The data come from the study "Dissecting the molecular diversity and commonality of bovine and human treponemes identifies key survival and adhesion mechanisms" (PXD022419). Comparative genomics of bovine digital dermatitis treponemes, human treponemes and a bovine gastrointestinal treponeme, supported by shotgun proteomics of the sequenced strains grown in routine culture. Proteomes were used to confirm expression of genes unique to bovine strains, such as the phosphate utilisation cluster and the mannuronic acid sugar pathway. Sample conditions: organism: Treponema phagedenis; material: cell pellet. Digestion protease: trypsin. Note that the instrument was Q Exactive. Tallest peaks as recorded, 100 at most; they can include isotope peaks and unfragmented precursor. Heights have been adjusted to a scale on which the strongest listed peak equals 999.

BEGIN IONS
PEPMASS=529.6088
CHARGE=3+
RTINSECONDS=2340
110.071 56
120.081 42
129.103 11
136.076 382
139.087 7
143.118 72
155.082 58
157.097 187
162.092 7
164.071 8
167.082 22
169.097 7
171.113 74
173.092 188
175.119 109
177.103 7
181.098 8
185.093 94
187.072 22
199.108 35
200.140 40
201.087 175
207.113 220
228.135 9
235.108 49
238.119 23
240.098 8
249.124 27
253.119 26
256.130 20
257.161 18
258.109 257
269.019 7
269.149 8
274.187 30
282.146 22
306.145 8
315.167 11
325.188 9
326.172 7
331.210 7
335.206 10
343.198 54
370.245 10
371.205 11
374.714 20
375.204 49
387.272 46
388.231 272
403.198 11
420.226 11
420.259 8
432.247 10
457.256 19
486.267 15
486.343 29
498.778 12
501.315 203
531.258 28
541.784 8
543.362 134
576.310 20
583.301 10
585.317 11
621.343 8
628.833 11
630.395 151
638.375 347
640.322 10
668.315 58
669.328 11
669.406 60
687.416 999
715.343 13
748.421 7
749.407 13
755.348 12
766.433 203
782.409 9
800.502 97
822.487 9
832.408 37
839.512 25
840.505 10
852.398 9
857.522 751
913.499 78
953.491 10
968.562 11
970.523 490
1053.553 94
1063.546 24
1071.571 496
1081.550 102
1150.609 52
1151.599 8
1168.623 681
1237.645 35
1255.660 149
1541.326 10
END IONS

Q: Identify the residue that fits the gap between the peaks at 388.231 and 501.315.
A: The separation is 113.084, consistent with leucine or isoleucine (L/I) at residue mass 113.084.

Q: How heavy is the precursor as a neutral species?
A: The expression (m/z − 1.00728) × 3 evaluates to 1585.805 Da.

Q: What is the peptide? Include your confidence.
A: YAPSPTGFQHIGGVR
Probability: 0.99

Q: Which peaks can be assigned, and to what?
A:
m/z 175.119: y1
m/z 274.187: y2
m/z 331.210: y3
m/z 388.231: y4
m/z 501.315: y5
m/z 638.375: y6
m/z 766.433: y7
m/z 913.499: y8
m/z 457.256: y8^2
m/z 970.523: y9
m/z 1071.571: y10
m/z 1168.623: y11
m/z 1255.660: y12
m/z 235.108: b2
m/z 257.161: y2-17
m/z 371.205: y4-17
m/z 621.343: y6-17
m/z 749.407: y7-17
m/z 375.204: y7-17^2
m/z 953.491: y9-17
m/z 1053.553: y10-18
m/z 1150.609: y11-18
m/z 1237.645: y12-18
m/z 207.113: a2
m/z 129.103: int(GV-28)
m/z 143.118: int(IG-28)
m/z 157.097: int(GV)
m/z 167.082: int(PS-18)
m/z 169.097: int(AP)
m/z 171.113: int(IG)
m/z 181.098: int(PT-18)
m/z 185.093: int(PS)
m/z 199.108: int(PT)
m/z 228.135: int(IGG)
m/z 238.119: int(APS-18)
m/z 256.130: int(APS)
m/z 282.146: int(PSP)
m/z 306.145: int(TGF)
m/z 403.198: int(PTGF)
m/z 531.258: int(PTGFQ)
m/z 668.315: int(PTGFQH)
m/z 110.071: imm. H
m/z 120.081: imm. F
m/z 136.076: imm. Y
Probably co-isolated: AEGLGSGVIVR [z=2] - b2 201.087, b3 258.109, y3 387.272, y4 486.343, y5 543.362, y6 630.395, y7 687.416, y8 800.502, y9 857.522